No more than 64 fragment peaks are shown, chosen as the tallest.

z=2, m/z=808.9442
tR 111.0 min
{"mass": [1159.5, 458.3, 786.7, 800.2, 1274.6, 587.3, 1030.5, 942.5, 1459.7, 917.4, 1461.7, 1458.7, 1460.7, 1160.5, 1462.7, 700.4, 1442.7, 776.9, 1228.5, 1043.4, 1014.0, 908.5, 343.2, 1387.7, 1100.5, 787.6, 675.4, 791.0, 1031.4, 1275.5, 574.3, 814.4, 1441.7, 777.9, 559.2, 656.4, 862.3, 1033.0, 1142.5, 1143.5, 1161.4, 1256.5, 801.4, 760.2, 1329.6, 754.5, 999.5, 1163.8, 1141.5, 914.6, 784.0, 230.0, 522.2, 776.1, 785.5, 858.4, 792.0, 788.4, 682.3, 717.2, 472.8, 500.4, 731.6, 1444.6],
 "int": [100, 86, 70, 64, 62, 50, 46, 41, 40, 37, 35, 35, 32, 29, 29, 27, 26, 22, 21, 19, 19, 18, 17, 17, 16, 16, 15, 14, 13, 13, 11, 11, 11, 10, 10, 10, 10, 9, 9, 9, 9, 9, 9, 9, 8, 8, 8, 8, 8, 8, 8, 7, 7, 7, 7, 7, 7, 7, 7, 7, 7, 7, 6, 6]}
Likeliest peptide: [+229.1629]-LDELNQTGQTLR 99%
PTMs: a TMT 6/10/11-plex tag on the N-terminus
Chemical formula: C65[13C]4H118N19[15N]O24
Explained intensity: 59%
Cleavages seen: 11 of 11
Species: Mus musculus
Annotated peaks: b1 at 343.2; b2 at 458.3; y4-NH3 at 500.4; a3 at 559.2; y5 at 574.3; b3 at 587.3; y6 at 675.4; b4-H2O at 682.3; b4 at 700.4; y7-H2O at 785.5; precursor-H2O(2+) at 800.2; b5 at 814.4; y8 at 917.4; b6 at 942.5; y9 at 1030.5; y9 13C at 1031.4; b7 at 1043.4; b8 at 1100.5; y10-H2O at 1141.5; y10-NH3 at 1142.5; y10 at 1159.5; y10 13C at 1160.5; b9 at 1228.5; y11-H2O at 1256.5; y11 at 1274.6; y11 13C at 1275.5; b10 at 1329.6; b11 at 1442.7

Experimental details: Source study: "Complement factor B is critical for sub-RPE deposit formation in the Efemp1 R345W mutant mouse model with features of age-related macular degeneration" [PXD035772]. The sample analysed here came from Mus musculus. Digestion protease: trypsin. For these measurements the instrument was Orbitrap Fusion Lumos and fragmentation was done by CID. Fragments were measured at unit resolution, so match them within 0.5 m/z.